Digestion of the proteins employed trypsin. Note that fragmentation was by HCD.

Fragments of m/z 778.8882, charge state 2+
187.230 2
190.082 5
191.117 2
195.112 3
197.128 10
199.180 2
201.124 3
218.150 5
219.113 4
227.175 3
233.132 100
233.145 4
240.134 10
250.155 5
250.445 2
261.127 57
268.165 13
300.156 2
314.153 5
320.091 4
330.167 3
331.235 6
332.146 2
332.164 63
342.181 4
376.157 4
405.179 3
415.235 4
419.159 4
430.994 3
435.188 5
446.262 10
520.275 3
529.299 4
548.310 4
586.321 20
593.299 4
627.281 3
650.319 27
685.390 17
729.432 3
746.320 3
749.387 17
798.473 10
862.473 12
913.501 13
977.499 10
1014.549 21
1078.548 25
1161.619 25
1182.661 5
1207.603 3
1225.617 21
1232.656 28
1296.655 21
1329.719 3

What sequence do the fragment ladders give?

A precursor at m/z 778.8882 with charge 2+ means a neutral mass of 1555.762 Da.

Stepping through the y ions from the C-terminus, beginning from water plus a proton (19.018):
y2 218.150: +199.132 = a mass that would fit A + K
y3 331.235: +113.085 = L/I
y4 446.262: +115.027 = D
y5 593.299: +147.037 = M(+15.99)
y6 650.319: +57.020 = G
y7 749.387: +99.068 = V
y8 862.473: +113.086 = L/I
y9 977.499: +115.026 = D
y10 1078.548: +101.049 = T
y11 1225.617: +147.069 = F
y12 1296.655: +71.038 = A
What is left from the last y ion to MH+: 260.11 = a mass that would fit L/I + M(+15.99), or P + Y

b ladder, read from the N-terminal end, beginning with a proton (1.007):
b2 261.127: +260.120 = a mass that would fit L/I + M(+15.99), or P + Y
b3 332.164: +71.037 = A

Putting the steps together: [260.120 Da]AFTDLVGM[+15.9949]DL[199.132 Da]. This is not a full sequence. Leu and Ile weigh the same, so both are written L.

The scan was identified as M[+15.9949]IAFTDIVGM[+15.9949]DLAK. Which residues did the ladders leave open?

Gap 260.120 -> M[+15.9949]I (260.119)
Gap 199.132 -> AK (199.132)
Whole peptide: calculated 1555.763 Da, measured 1555.762.

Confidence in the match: almost certain, 99%
Explained peaks: 191.117 [internal AF-CO], 197.128 [b2-CH4SO], 201.124 [y2-NH3], 218.150 [y2], 219.113 [internal AF], 233.132 [a2], 261.127 [b2], 268.165 [b3-CH4SO], 300.156 [internal DLA], 314.153 [b3-H2O], 320.091 [internal GM[+15.9949]D], 330.167 [internal TDI], 331.235 [y3], 332.164 [b3], 376.157 [internal M[+15.9949]DL], 415.235 [b4-CH4SO], 419.159 [internal VGM[+15.9949]D], 435.188 [internal AFTD], 446.262 [y4], 529.299 [y5-CH4SO], 586.321 [y6-CH4SO], 593.299 [y5], 650.319 [y6], 685.390 [y7-CH4SO], 749.387 [y7], 798.473 [y8-CH4SO], 862.473 [y8], 913.501 [y9-CH4SO], 977.499 [y9], 1014.549 [y10-CH4SO], 1078.548 [y10], 1161.619 [y11-CH4SO], 1207.603 [y11-H2O], 1225.617 [y11], 1232.656 [y12-CH4SO], 1296.655 [y12]